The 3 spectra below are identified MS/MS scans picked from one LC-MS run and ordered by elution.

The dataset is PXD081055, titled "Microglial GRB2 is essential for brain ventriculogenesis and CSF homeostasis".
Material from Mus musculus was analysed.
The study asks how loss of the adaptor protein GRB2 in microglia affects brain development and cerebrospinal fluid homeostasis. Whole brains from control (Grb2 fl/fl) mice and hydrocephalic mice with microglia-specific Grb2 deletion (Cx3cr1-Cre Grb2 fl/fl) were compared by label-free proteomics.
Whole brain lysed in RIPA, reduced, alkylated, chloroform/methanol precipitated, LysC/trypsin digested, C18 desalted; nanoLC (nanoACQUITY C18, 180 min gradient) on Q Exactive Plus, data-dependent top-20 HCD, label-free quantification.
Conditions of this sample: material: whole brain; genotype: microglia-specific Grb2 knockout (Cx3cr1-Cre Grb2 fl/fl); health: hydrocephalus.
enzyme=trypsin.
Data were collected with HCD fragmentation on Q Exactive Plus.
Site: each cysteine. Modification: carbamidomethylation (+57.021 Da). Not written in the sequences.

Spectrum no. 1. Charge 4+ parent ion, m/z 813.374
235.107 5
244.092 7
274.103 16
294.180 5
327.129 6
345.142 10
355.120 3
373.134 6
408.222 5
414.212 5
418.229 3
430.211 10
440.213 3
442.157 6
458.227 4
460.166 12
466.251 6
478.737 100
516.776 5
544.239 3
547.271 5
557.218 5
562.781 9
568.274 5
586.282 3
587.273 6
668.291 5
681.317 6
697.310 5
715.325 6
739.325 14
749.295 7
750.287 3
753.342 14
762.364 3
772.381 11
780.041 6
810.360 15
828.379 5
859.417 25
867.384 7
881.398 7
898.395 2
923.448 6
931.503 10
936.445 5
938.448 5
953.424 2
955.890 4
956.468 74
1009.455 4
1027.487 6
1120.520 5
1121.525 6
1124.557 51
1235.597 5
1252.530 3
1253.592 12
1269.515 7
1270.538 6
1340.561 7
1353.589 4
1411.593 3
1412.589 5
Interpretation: GEGESPPVNGTDEAAGATGDAIEPAPPSQEAEAK with an M+1 precursor
Conf.: confident
Bonds covered: 16 of 33 | Species: Mus musculus | Residues the ladder does not order: G1-G3, P7-V8, G10-E13, G16-I22, P24-A25, S28-Q29, A31-K34
Assignments: 244.09 b3; 274.10 internal-GES; 294.18 internal-PPV; 345.14 a4; 355.12 b4-H2O; 373.13 b4; 408.22 internal-PPVN; 418.23 y4; 430.21 y8²⁺; 442.16 b5-H2O; 460.17 b5; 478.74 y9²⁺; 547.27 y5; 557.22 b6; 562.78 y11²⁺; 753.34 b8; 762.36 y7; 859.42 y8; 867.38 b9; 938.45 y9-H2O; 956.47 y9; 1124.56 y11; 1235.60 y12-H2O; 1253.59 y12; 1269.52 b13; 1340.56 b14; 1411.59 b15; 1412.59 b15 M+1

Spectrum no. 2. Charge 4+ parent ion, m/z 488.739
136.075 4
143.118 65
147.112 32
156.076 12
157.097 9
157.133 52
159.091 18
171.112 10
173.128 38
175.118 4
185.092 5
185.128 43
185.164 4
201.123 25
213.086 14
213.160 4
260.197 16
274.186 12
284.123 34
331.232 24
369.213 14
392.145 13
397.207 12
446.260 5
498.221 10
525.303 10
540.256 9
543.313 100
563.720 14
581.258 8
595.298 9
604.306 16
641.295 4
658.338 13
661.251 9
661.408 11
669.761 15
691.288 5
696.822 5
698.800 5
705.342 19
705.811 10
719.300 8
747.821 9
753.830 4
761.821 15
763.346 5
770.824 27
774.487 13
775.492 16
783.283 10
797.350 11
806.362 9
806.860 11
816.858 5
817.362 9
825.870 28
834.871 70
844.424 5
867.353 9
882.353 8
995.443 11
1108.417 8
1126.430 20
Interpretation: IAVGSDSDLVIWDPDALK, carrying a calcium ion in place of two protons (+37.947 Da) at an undetermined site
Conf.: fairly confident
Species: Mus musculus
Assignments: 143.12 internal-AV-CO; 147.11 y1; 157.10 internal-VG; 157.13 a2; 159.09 Imm-W; 171.11 internal-AV; 185.09 internal-PD-CO; 185.13 b2; 185.16 internal-LV-CO; 213.09 internal-PD; 213.16 internal-LV; 260.20 y2; 284.12 internal-PDA; 331.23 y3; 397.21 internal-PDAL; 446.26 y4; 498.22 y8²⁺; 525.30 y5-H2O; 543.31 y5; 595.30 y10-H2O²⁺; 604.31 y10²⁺; 696.82 y12-NH3²⁺; 705.34 y12²⁺; 753.83 y13-H2O²⁺; 797.35 y14-H2O²⁺; 806.36 y14²⁺; 806.86 y14²⁺ M+1; 825.87 y15-H2O²⁺; 834.87 y15²⁺; 882.35 y7; 995.44 y8

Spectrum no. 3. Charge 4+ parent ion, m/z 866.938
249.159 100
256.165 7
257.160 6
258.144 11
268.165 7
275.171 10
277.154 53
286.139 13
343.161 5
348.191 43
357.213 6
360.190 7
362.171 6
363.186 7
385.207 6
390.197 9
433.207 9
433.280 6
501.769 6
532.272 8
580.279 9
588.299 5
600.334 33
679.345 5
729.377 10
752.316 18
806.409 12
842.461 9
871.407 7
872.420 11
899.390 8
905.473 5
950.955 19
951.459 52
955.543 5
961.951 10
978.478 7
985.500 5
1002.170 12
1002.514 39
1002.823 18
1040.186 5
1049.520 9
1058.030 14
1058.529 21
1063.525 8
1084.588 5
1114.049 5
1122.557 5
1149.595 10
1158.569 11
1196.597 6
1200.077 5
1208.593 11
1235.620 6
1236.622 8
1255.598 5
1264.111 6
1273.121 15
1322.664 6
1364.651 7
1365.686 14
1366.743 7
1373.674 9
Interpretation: YIAIASTTVETAEPEKEVEPALELLEPIDQK plus a calcium ion in place of two protons (+37.947 Da), site not determined
Conf.: fairly confident
Species: Mus musculus
Assignments: 249.16 a2; 256.17 internal-AIA; 257.16 y2-H2O; 258.14 y2-NH3; 275.17 y2; 277.15 b2; 348.19 b3; 357.21 internal-KEV; 390.20 y3; 600.33 y5; 729.38 y6; 842.46 y7; 872.42 y15-NH3²⁺; 955.54 y8; 978.48 y26³⁺; 1049.52 y18-NH3²⁺; 1058.03 y18²⁺; 1058.53 y18²⁺ M+1; 1063.53 y29³⁺; 1114.05 y19-NH3²⁺; 1200.08 y21-NH3²⁺; 1208.59 y21²⁺; 1235.62 y10; 1236.62 y10 M+1; 1255.60 b23²⁺; 1264.11 y22-H2O²⁺; 1273.12 y22²⁺; 1364.65 y24-NH3²⁺